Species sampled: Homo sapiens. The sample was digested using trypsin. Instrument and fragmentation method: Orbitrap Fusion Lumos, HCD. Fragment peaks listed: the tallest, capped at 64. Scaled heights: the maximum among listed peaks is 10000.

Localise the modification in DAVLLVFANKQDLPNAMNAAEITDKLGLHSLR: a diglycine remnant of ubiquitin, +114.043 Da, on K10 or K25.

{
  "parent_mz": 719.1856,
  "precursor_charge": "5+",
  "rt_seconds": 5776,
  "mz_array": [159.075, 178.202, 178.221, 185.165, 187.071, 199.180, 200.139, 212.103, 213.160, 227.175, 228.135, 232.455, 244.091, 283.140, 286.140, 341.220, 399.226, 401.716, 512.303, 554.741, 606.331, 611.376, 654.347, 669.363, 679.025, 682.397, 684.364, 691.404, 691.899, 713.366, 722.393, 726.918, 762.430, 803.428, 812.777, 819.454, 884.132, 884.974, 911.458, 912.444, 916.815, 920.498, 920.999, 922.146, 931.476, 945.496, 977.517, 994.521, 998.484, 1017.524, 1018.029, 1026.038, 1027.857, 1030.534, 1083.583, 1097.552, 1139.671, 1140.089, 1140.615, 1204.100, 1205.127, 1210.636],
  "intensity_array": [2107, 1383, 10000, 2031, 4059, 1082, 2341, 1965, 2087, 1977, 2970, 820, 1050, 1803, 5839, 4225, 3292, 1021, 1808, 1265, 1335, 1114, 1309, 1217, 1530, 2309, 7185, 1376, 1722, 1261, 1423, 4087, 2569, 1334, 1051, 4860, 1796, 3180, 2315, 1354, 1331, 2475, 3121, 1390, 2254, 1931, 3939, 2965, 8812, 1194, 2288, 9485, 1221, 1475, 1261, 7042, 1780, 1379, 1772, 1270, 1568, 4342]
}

The signal assigned to y19^3+ at 684.364, y13^2+ at 726.918 and y16^2+ at 884.974 is compatible with K10 and not with K25. Position of the modification: K10. Written out: DAVLLVFANK(+114.04)QDLPNAMNAAEITDKLGLHSLR.

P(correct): 99%
Assignments: 159.075: a2 | 185.165: internal VL-CO | 187.071: b2 | 199.180: internal LL-CO | 212.103: internal PN | 213.160: internal VL | 227.175: internal LL | 228.135: y6^3+ | 244.091: internal QD | 283.140: internal PNA | 286.140: b3 | 399.226: b4 | 512.303: b5 | 611.376: b6 | 682.397: y6 | 684.364: y19^3+ | 691.404: y12^2+ | 691.899: y12^2+ M+1 | 726.918: y13^2+ | 762.430: y14^2+ | 819.454: y15^2+ | 884.974: y16^2+ | 920.498: y17^2+ | 920.999: y17^2+ M+1 | 945.496: y25^3+ | 977.517: y18^2+ | 994.521: y26^3+ | 1017.524: y19-NH3^2+ | 1018.029: y19-NH3^2+ M+1 | 1026.038: y19^2+ | 1097.552: b20-NH3^2+ | 1139.671: y10 | 1140.089: y21^2+ | 1204.100: y22^2+